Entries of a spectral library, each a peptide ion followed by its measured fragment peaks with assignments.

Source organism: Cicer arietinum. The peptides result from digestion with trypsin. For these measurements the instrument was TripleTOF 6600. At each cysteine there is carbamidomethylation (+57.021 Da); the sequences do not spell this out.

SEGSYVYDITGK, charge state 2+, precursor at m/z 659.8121
120.083=24 / 126.053=24 / 136.076=32 (imm. Y) / 145.057=24 / 171.077=24 /
175.117=24 / 189.086=100 (a2) / 204.133=48 (y2) / 217.081=96 (b2) / 223.109=32 /
272.174=24 / 274.108=24 (b3) / 290.112=24 / 305.186=40 (y3) / 407.184=21 /
415.194=16 / 418.264=24 (y4) / 436.727=8 / 461.195=24 / 473.238=16 /
488.165=24 / 506.191=16 (b5-H2O) / 533.290=33 (y5) / 541.224=24 (int YVYD) / 593.270=16 /
599.303=16 / 642.308=16 / 643.339=16 / 696.351=96 (y6) / 740.350=24 /
780.306=8 / 780.373=8 / 795.418=80 (y7) / 871.435=22 / 871.441=24 /
903.397=24 / 929.425=16 / 958.500=49 (y8) / 979.461=16 / 1045.499=16 /
1090.505=16 / 1102.547=96 (y10) / 1102.634=8 / 1103.485=8 / 1289.660=7 /
1415.785=7
Confidence: firm, 99%

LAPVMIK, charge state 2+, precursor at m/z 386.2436
120.078=2 / 129.104=3 / 130.085=3 (y1-NH3) / 147.113=7 (y1) / 157.133=30 (a2) /
169.134=8 / 185.128=23 (b2) / 197.132=8 / 198.130=2 / 217.138=3 /
294.184=57 (y5 2+) / 294.690=2 / 328.169=5 (int PVM) / 391.235=18 (y3) / 399.202=2 /
413.254=3 / 441.253=4 (int PVMI) / 457.243=1 / 471.232=3 / 490.305=8 (y4) /
512.299=2 (b5) / 574.297=3 / 583.326=2 / 587.359=100 (y5) / 597.374=1 /
603.370=1 / 625.378=1 (b6) / 654.287=1 / 655.365=1 / 658.399=13 (y6)
Confidence: firm, 99%

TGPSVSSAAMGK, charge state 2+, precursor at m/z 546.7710
129.104=16 / 141.069=4 / 157.099=21 / 185.093=21 (int PS) / 187.129=4 /
204.133=16 (y2) / 213.093=5 / 213.122=5 / 242.109=4 / 266.149=11 /
284.127=5 / 284.156=11 / 325.153=11 (b4-H2O) / 406.208=16 (y4) / 414.230=11 /
424.214=14 (b5-H2O) / 467.740=100 (y10 2+) / 468.249=11 / 564.284=26 (y6) / 651.313=53 (y7) /
750.371=27 (y8) / 837.409=47 (y9) / 838.393=5 / 838.445=5 / 934.448=42 (y10) /
991.473=5 (y11)
Confidence: firm, 99%

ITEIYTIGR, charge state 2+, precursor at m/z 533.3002
136.075=7 (imm. Y) / 142.123=8 / 158.089=5 (y1-NH3) / 171.111=3 (int IG) / 173.126=3 /
175.119=9 (y1) / 187.145=36 (a2) / 197.127=25 (b2-H2O) / 203.100=3 / 213.086=3 (int TE-H2O) /
215.140=23 (b2) / 231.098=11 (int TE) / 232.141=11 (y2) / 243.133=3 (int EI) / 326.172=27 (b3-H2O) /
328.197=3 (y3-NH3) / 344.179=15 (b3) / 345.223=10 (y3) / 360.190=3 / 429.270=8 (a4) /
446.271=28 (y4) / 457.265=4 (b4) / 476.772=3 / 489.237=3 / 507.247=6 (int TEIY) /
591.316=2 (y5-H2O) / 592.323=5 / 593.297=3 / 607.453=2 / 609.334=100 (y5) /
619.310=2 / 722.422=60 (y6) / 751.355=2 / 766.349=4 / 807.435=2 /
833.455=8 (y7-H2O) / 838.436=2 / 851.462=93 (y7) / 863.499=2 / 865.427=3 /
909.488=2 / 916.459=2 / 934.498=7 (y8-H2O) / 935.482=1 (y8-NH3) / 952.512=61 (y8) /
962.491=8
Confidence: firm, 99%

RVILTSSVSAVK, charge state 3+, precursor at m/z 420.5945
129.102=19 (y1-H2O) / 130.048=10 / 133.048=10 / 136.074=19 / 147.109=14 /
159.114=14 (y3 2+) / 172.720=10 / 175.068=14 / 201.120=10 / 262.148=10 /
369.258=62 (b3) / 404.250=24 (y4) / 405.212=19 / 408.586=43 / 458.223=14 /
462.211=14 / 482.347=100 (b4) / 503.325=29 (y5) / 504.285=14 / 539.382=14 /
546.283=14 / 565.386=19 (b5-H2O) / 590.350=19 (y6) / 591.347=33 / 652.397=10 /
656.390=10 / 659.366=10 (y7-H2O) / 670.373=5 / 670.421=14 (b6) / 677.382=57 (y7) /
739.372=5 / 739.441=14 (b7-H2O) / 757.454=14 (b7) / 778.396=5 / 778.442=10 (y8) /
900.415=4
Confidence: firm, 99%